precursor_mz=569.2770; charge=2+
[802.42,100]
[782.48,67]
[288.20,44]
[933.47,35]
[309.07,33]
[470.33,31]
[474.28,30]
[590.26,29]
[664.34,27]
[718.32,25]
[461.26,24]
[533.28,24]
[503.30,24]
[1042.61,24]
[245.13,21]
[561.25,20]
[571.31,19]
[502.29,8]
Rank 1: GFMNWVDLR (good)
Modified residues: none
Error: -3.7 ppm
Explained intensity: 35%
Cleavages seen: 3 of 8
Protein match: Aspartate--tRNA ligase (aspS, A5FKJ2)
Position in protein: 32-40
Organism: Flavobacterium johnsoniae
Precursor neutral mass: 1136.539 Da
Stretches of unproven order: G1-F2, N4-D7, L8-R9
Ion assignments: 802.42 = y6, 288.20 = y2, 933.47 = y7, 718.32 = b6-NH3

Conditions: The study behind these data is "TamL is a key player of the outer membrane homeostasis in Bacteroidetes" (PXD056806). Sample origin: Flavobacterium johnsoniae. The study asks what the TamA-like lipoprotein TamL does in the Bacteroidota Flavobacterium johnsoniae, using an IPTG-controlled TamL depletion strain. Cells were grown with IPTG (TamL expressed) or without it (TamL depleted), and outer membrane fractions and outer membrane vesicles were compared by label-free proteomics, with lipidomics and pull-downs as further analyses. Experimental condition: medium: CYE medium. Digestion was done with trypsin. The mass spectrometer used for acquisition was timsTOF Pro.